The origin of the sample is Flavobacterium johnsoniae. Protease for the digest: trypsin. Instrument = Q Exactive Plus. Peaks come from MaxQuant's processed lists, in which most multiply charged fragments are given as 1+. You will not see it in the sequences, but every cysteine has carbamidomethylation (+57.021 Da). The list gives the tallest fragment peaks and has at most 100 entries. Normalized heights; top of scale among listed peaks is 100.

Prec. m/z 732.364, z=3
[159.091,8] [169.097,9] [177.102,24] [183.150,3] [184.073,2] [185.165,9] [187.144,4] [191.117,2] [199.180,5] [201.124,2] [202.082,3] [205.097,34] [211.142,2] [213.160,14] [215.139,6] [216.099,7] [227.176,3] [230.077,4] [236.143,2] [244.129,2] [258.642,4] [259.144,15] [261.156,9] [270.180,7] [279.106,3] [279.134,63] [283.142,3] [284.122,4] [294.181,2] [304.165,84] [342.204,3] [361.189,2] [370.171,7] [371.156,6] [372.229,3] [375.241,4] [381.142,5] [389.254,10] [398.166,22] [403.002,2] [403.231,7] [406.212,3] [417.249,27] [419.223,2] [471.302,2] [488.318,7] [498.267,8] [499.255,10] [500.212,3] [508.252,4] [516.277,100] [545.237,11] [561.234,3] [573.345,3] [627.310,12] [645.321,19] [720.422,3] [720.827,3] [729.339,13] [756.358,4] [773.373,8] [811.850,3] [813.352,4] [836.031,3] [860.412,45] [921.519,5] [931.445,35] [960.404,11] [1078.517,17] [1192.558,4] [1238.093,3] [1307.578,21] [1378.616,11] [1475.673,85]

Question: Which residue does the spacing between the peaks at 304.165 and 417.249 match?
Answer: The gap is 113.084, which matches leucine or isoleucine (L/I), residue mass 113.084.

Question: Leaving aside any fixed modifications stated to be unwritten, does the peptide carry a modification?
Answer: The answer is yes: deamidation on N10.

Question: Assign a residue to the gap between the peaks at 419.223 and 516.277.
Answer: Subtraction gives 97.054, which matches the residue mass of proline (P) (97.053).

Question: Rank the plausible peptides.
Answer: GFVIVGFPAN[+0.9840]NFASQEPGTNK (prob. 85%); else GFVIVGFPANN[+0.9840]FASQEPGTNK (prob. 10%)

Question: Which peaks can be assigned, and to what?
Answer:
169.097: int PA
177.102: a2
185.165: int VI-CO
202.082: int N[+0.9840]N-CO
205.097: b2
213.160: int VI
216.099: int SQ
230.077: int N[+0.9840]N
244.129: y2-NH3
258.642: y5++
261.156: y2
270.180: int IVG
284.122: int PAN[+0.9840]
304.165: b3
370.171: int PGTN
389.254: a4
398.166: int PAN[+0.9840]N
417.249: b4
419.223: y4
498.267: y5-H2O
499.255: y5-NH3
516.277: y5
545.237: int PAN[+0.9840]NF
573.345: b6
627.310: y6-H2O
645.321: y6
729.339: y14-H2O++
756.358: y7-NH3
773.373: y7
860.412: y8
931.445: y9
1078.517: y10
1192.558: y11
1307.578: y12
1378.616: y13
1475.673: y14

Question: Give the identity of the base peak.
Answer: That's y5 at m/z 516.277, in other words the last 5 residues (PGTNK), charge 1+.

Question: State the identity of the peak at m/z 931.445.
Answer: That peak, m/z 931.445, is y9: the last 9 residues (ASQEPGTNK), charge 1+.